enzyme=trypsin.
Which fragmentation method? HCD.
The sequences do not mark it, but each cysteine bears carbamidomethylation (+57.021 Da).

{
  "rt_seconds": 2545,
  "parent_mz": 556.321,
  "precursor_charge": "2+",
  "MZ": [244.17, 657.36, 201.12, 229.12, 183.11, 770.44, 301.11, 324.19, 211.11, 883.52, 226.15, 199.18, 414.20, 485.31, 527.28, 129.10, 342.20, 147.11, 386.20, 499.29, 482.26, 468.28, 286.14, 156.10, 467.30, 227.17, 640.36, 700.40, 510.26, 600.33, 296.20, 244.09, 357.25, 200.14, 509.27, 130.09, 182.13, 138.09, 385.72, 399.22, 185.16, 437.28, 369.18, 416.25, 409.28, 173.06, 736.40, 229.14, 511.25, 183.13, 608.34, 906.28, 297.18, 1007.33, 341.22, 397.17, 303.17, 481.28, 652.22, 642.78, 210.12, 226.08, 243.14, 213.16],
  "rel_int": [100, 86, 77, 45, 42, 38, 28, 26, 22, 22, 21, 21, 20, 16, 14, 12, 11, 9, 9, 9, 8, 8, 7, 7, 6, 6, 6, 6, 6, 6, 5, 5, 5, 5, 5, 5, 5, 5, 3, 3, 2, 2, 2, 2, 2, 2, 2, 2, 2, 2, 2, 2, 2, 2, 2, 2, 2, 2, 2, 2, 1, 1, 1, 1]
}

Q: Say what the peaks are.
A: 129.10 [y1-H2O], 130.09 [y1-NH3], 147.11 [y1], 173.06 [internal GD], 185.16 [internal VL-CO], 199.18 [internal LL-CO], 201.12 [a2], 211.11 [b2-H2O], 213.16 [internal VL], 226.15 [y2-H2O], 227.17 [internal LL], 229.12 [b2], 244.09 [internal DQ], 244.17 [y2], 286.14 [internal LGD], 301.11 [internal GDQ], 324.19 [b3-H2O], 342.20 [b3], 357.25 [y3], 385.72 [y7²⁺], 399.22 [internal LLGD], 414.20 [internal LGDQ], 437.28 [b4-H2O], 467.30 [y4-H2O], 468.28 [y4-NH3], 485.31 [y4], 600.33 [y5], 657.36 [y6], 770.44 [y7], 883.52 [y8]

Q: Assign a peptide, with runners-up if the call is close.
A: Q(deam)VLLGDQIPK
Conf.: confident, 99%

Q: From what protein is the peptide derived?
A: Proteasome subunit beta type-6 (PSMB6, P28072), residues 221 to 230.

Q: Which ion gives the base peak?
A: That peak, m/z 244.17, is y2: the last 2 residues (PK), charge 1+.

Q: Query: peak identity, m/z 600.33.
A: Ion y5 is the peak at m/z 600.33: the last 5 residues (DQIPK), charge 1+.

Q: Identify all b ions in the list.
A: b2 and b3.